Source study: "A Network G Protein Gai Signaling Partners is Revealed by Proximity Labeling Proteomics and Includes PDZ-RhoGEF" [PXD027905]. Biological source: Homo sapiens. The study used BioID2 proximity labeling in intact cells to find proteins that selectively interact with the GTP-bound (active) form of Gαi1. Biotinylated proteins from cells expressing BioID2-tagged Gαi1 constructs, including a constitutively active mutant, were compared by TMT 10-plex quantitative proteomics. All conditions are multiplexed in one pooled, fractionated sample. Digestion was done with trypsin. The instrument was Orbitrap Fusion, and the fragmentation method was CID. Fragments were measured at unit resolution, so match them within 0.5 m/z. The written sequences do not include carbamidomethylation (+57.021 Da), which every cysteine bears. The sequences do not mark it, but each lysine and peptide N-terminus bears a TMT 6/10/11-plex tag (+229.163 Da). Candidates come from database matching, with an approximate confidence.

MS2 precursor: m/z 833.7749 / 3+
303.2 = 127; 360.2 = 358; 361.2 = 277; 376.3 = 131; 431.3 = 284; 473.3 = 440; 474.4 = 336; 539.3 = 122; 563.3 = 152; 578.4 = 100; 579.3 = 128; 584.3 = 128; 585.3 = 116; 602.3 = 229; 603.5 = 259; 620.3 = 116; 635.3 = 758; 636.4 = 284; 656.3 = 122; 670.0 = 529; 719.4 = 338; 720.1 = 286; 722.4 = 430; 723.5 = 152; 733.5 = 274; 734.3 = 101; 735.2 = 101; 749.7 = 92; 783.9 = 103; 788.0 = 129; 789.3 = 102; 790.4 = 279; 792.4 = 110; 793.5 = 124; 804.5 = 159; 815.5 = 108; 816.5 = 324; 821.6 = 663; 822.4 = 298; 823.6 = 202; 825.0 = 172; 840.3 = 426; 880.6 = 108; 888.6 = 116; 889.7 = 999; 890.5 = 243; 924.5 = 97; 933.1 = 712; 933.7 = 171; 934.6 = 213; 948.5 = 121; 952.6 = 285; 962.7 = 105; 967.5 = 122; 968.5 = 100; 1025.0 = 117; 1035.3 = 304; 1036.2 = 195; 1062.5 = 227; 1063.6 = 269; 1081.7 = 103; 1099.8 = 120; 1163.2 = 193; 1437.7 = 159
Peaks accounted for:
303.2	y3
431.3	y4
578.4	y5
635.3	y6
722.4	y7
821.6	y8
934.6	y9
1062.5	y10
602.3	b4
733.5	b5
670.0	b10++
1437.7	b11
719.4	b11++
840.3	b13++
889.7	b14++
933.1	b15++
1035.3	b17++
1163.2	b20++
584.3	b4-H2O
880.6	b14-H2O++
952.6	b16-H2O++
360.2	a2
967.5	a7
804.5	a6 or y8-NH3
636.4	y6 13C
723.5	y7 13C
734.3	b5 13C
822.4	y8 13C
Suggested sequence: SATLMVYEDVVQIVSGFQGAR, 99%
Calculated monoisotopic mass: 2498.3042 Da
Intensity explained: 60%
Protein: Protein FAM171A1 (FAM171A1, Q5VUB5)
Protein positions: 122-142
Taxon: Homo sapiens
Precursor neutral mass: 2498.303 Da